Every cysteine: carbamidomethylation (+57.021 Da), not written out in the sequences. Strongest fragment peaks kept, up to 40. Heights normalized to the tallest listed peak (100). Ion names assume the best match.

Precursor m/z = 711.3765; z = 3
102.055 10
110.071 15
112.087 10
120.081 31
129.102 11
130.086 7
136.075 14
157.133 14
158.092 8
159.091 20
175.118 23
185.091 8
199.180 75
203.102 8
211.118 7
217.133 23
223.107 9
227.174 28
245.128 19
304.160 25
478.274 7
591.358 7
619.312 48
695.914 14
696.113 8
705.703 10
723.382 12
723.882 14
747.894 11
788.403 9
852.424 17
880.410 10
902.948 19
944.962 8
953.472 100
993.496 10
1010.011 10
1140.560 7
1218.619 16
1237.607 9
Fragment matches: y1 +R 175.118, y4 +FVG 478.274, y5 +I 591.358, y10 1218.619, y12++ +AR 723.382, y14++ +EE 852.424, y15++ +T 902.948, y16++ +T 953.472, y17++ +I 1010.011, b2 +II 227.174, y1-NH3 158.092, y16-NH3++ 944.962, b11-NH3 1237.607, a2 199.180, precursor-NH3+++ 705.703, internal-TT-H2O 185.091, internal-TT 203.102, Imm-E 102.055, Imm-R-NH3 112.087, Imm-F 120.081, Imm-W 159.091, y12++ iso1 723.882
Peptide: IITTEEARPNETWIFVGR
Confidence: confident
Formula: C96H150N26O29
Precursor mass error: +0.7 ppm
Matched intensity: 63%
Bond coverage: 9 of 17
Order not shown by the fragments: A7-R8, P9-W13, F15-G17

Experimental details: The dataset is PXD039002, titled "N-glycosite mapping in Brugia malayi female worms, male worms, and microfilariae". Organism: Brugia malayi. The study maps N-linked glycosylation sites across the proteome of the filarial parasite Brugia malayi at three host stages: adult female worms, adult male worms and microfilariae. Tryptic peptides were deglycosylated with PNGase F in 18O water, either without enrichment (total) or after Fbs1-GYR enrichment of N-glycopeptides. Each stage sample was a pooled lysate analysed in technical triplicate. The sample: material: whole worms; time: adult male; treatment: PNGase F deglycosylation in 18O water; extract: total tryptic peptides (no enrichment). Enzymatic digestion was performed using trypsin. Instrument used: Q Exactive.